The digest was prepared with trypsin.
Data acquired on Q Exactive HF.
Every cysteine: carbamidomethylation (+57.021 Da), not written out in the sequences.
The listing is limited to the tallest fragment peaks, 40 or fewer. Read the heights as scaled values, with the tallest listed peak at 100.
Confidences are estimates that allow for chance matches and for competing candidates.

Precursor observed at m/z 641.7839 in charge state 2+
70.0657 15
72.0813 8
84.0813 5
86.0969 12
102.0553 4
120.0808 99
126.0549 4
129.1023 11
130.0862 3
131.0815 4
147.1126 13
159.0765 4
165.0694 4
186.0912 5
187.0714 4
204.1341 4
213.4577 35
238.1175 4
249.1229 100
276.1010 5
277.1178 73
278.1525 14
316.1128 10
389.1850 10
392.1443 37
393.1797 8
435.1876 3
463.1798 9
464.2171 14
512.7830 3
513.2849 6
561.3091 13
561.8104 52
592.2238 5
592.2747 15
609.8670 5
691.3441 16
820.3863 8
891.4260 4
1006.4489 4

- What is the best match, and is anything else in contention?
  * FEDAEVQADMK (confident)

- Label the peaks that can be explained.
  72.0813 → imm(V)
84.0813 → imm(K-NH3)
102.0553 → imm(E)
120.0808 → imm(F)
129.1023 → y1-H2O
130.0862 → y1-NH3
147.1126 → y1
159.0765 → int DA-CO
187.0714 → int DA
249.1229 → a2
277.1178 → b2
278.1525 → y2
316.1128 → int EDA
392.1443 → b3
393.1797 → y3
435.1876 → a4
463.1798 → b4
464.2171 → y4
592.2238 → b5
592.2747 → y5
691.3441 → y6
820.3863 → y7
891.4260 → y8
1006.4489 → y9

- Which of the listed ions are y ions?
  y1, y2, y3, y4, y5, y6, y7, y8 and y9.

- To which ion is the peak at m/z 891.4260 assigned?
  m/z 891.4260 is due to y8, that is, the last 8 residues (AEVQADMK), charge 1+.

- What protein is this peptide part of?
  Transcriptional coregulator SSA1 (SSA1, J9VZ70), residues 76 to 86.